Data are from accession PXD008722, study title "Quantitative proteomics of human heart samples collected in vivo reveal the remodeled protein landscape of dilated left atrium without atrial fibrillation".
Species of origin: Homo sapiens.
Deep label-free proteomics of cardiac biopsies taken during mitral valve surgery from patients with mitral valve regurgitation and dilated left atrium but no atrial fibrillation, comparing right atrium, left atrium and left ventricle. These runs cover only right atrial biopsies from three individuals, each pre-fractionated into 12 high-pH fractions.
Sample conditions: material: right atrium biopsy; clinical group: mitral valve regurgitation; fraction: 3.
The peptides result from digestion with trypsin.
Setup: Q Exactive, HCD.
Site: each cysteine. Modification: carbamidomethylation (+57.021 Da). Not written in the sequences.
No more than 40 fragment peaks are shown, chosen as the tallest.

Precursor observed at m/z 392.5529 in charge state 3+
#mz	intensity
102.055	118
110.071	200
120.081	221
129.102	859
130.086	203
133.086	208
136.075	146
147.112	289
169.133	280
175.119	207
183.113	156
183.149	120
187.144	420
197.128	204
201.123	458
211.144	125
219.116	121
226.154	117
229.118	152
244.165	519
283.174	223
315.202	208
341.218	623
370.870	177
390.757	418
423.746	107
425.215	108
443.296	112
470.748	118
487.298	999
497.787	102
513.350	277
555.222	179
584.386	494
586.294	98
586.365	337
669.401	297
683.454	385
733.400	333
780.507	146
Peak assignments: immonium E 102.055 | y(1) 175.119 | a(2) 201.123 | b(2) 229.118 | y(7)^2 423.746 | y(4) 487.298 | y(5) 586.365 | y(6)-CH4SO 669.401 | y(6) 733.400
Potential peptides:
1) VETLM(+15.99)VPSKR - 99%
Precursor error: -1.0 ppm | Cleavages seen: 6 of 9 | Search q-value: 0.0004 | From protein: Kinectin (KTN1, Q86UP2) | Position in protein: 181-190 | Species: Homo sapiens